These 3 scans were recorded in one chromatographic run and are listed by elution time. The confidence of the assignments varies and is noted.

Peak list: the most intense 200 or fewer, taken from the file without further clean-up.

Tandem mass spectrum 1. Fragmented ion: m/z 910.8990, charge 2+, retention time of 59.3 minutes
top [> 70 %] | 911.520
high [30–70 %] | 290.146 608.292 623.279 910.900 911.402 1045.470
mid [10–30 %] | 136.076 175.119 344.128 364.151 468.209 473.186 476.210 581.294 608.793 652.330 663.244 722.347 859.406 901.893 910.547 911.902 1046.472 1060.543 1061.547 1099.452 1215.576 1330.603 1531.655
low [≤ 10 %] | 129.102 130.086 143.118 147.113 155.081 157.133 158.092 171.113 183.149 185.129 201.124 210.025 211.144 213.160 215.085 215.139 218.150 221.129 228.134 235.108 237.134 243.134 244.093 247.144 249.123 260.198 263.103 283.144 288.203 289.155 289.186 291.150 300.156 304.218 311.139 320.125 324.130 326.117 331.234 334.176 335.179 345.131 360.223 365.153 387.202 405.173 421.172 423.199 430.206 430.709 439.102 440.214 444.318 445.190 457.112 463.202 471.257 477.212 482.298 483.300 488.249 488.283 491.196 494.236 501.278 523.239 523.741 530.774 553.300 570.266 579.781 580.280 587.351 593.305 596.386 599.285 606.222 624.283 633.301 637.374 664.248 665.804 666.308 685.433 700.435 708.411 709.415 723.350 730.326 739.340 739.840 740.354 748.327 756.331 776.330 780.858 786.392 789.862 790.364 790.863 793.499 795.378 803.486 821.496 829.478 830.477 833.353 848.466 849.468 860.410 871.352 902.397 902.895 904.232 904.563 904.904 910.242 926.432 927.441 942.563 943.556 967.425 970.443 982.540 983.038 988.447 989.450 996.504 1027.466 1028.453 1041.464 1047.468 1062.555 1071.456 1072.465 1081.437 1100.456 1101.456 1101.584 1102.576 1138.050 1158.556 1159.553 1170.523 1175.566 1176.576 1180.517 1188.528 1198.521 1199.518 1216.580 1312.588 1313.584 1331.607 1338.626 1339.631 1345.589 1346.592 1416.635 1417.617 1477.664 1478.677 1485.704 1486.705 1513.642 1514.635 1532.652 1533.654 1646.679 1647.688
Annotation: y1 (175.119); y2 (290.146); y3 (405.173); y4 (476.210); y5 (623.279); y6 (722.347); y7 (859.406); y8 (988.447); y9 (1045.470); y9(2+) (523.239); y10 (1158.556); y10(2+) (579.781); y11 (1215.576); y11(2+) (608.292); y12 (1330.603); y12(2+) (665.804); y13 (1477.664); y13(2+) (739.340); y14(2+) (789.862); b3 (344.128); b4 (491.196); b5 (606.222); b6 (663.244); b7 (776.330); b8 (833.353); b10 (1099.452); b11 (1198.521); b12 (1345.589); b13 (1416.635); b14 (1531.655); b15 (1646.679); y1-NH3 (158.092); y8-H2O (970.443); y9-H2O (1027.466); y9-NH3 (1028.453); y11-H2O(2+) (599.285); y12-H2O (1312.588); y12-NH3 (1313.584); y14-H2O(2+) (780.858); b3-H2O (326.117); b4-H2O (473.186); b10-H2O (1081.437); b11-H2O (1180.517); b14-H2O (1513.642); a2 (215.085); a4 (463.202); a10 (1071.456); a11 (1170.523); precursor-H2O(2+) (901.893); precursor(2+) (910.900); int. GL-CO (143.118); int. GL (171.113); int. VT (201.124); int. TF-CO (221.129); int. GLG (228.134); int. FD-CO (235.108); int. HV (237.134); int. VF (247.144); int. TF (249.123); int. FD (263.103); int. LGE (300.156); int. FDG (320.125); int. GEH (324.130); int. TFD (364.151); int. TFDG (421.172); int. GEHV (423.199); y2 iso1 (291.150); b3 iso1 (345.131); int. TFD iso1 (365.153); y4 iso1 (477.212); y9(2+) iso1 (523.741); y10(2+) iso1 (580.280); y11(2+) iso1 (608.793); y5 iso1 (624.283); b6 iso1 (664.248); y12(2+) iso1 (666.308); y6 iso1 (723.350); y13(2+) iso1 (739.840); y14(2+) iso1 (790.364); y14(2+) iso2 (790.863); y7 iso1 (860.410); precursor-H2O(2+) iso1 (902.397); precursor-H2O(2+) iso2 (902.895); precursor(2+) iso1 (911.402); precursor(2+) iso2 (911.902); y8 iso1 (989.450); y9 iso1 (1046.472); y9 iso2 (1047.468); a10 iso1 (1072.465); b10 iso1 (1100.456); b10 iso2 (1101.456); y10 iso1 (1159.553); b11 iso1 (1199.518); y11 iso1 (1216.580); y12 iso1 (1331.607); b12 iso1 (1346.592); y13 iso1 (1478.677); b14-H2O iso1 (1514.635); b14 iso1 (1532.652); b14 iso2 (1533.654); b15 iso1 (1647.688)
Suggested sequence: C(+39.99)VTFDGLGEHVFADDR
Probability: 0.75
Not ruled out: none of these - 0.25

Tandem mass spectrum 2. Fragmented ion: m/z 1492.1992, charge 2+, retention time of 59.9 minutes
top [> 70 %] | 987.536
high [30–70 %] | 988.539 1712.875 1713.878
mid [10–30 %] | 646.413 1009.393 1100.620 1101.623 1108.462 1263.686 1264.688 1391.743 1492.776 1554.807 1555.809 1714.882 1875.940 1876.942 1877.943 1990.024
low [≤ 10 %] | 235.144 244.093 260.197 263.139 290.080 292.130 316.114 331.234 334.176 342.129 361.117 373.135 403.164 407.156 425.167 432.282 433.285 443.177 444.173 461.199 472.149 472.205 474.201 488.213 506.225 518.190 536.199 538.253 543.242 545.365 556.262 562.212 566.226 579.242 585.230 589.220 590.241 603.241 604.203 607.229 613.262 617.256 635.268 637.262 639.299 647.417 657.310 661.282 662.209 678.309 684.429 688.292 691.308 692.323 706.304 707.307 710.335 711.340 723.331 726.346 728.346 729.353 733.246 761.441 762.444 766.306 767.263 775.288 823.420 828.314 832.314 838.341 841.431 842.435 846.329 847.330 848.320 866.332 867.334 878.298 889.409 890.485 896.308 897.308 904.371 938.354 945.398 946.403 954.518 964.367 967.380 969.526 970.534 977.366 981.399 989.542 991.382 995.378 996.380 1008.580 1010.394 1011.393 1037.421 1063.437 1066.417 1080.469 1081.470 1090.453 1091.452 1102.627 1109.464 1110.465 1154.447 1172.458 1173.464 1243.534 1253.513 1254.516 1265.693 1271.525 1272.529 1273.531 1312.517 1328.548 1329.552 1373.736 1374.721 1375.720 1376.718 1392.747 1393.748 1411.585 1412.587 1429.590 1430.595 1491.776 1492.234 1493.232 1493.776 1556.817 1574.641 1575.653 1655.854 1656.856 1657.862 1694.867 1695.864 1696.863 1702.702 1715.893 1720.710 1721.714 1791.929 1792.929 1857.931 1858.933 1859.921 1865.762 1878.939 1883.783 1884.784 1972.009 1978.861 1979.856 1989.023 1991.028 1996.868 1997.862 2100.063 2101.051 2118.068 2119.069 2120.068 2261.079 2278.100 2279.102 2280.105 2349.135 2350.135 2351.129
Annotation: no ion series assigned
Suggested sequence: none found

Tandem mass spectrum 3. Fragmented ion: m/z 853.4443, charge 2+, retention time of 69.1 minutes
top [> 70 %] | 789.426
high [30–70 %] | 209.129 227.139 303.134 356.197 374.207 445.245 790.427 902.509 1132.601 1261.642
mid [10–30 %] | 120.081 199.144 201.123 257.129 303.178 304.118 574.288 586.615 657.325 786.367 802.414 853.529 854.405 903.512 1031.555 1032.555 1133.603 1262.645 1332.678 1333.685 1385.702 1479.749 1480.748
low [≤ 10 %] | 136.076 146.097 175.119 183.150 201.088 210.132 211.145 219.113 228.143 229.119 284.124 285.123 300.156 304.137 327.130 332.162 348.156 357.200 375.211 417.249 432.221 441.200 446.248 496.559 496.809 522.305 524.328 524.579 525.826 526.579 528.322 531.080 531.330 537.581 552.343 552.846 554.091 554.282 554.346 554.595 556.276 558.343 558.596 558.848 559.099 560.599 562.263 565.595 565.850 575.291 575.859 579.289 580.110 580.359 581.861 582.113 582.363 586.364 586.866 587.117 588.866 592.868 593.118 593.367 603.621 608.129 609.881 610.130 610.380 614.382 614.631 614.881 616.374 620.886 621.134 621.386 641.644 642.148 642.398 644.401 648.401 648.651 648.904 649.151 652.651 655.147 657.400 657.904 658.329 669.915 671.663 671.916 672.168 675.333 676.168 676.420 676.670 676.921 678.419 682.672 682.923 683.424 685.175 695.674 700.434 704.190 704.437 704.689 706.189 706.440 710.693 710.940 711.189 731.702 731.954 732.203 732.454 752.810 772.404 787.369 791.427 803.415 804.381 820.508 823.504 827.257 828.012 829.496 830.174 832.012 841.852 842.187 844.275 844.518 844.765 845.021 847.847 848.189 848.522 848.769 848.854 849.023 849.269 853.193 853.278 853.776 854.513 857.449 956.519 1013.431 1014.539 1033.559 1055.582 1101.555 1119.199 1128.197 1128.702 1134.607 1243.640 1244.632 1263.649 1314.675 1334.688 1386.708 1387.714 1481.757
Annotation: y1 (175.119); y2 (303.178); y3 (432.221); y4 (579.289); y6 (789.426); y7 (902.509); y8 (1031.555); y9 (1132.601); y10 (1261.642); y11 (1332.678); y12 (1479.749); b2 (227.139); b3 (374.207); b4 (445.245); b5 (574.288); b6 (675.333); b7 (804.381); y4-NH3 (562.263); y6-NH3 (772.404); y10-H2O (1243.640); y11-H2O (1314.675); b2-H2O (209.129); b3-H2O (356.197); b5-H2O (556.276); b6-H2O (657.325); b7-H2O (786.367); b12-H2O (1385.702); a2 (199.144); a4 (417.249); int. LP-CO (183.150); int. AE (201.088); int. LP (211.145); int. FA (219.113); int. FAE (348.156); imm. F (120.081); b2-H2O iso1 (210.132); b2 iso1 (228.143); b3-H2O iso1 (357.200); b3 iso1 (375.211); b4 iso1 (446.248); b5 iso1 (575.291); b6-H2O iso1 (658.329); b7-H2O iso1 (787.369); y6 iso1 (790.427); y6 iso2 (791.427); y7 iso1 (903.512); y8 iso1 (1032.555); y8 iso2 (1033.559); y9 iso1 (1133.603); y9 iso2 (1134.607); y10-H2O iso1 (1244.632); y10 iso1 (1262.645); y10 iso2 (1263.649); y11 iso1 (1333.685); y11 iso2 (1334.688); b12-H2O iso1 (1386.708); b12-H2O iso2 (1387.714); y12 iso1 (1480.748); y12 iso2 (1481.757)
Suggested sequence: (+26.02)-LSFAETELPLFEQR
Probability: 0.90
Mass error: +1.0 ppm
Bonds covered: 11 of 13

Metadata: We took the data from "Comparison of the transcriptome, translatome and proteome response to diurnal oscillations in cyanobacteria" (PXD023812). Organism(s): Synechocystis sp. PCC 6803 substr. GT-I. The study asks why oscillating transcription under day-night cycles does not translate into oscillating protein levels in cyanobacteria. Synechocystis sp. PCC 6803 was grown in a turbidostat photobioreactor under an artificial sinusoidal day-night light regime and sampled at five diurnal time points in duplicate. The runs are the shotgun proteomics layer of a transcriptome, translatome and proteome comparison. Recorded for this sample: strain: PCC 6803 substrain GT-I; material: cells; medium: BG-11; setting: turbidostat photobioreactor, artificial day-night light regime, 7% CO2. Proteolysis: trypsin. Instrument: Q Exactive HF, HCD.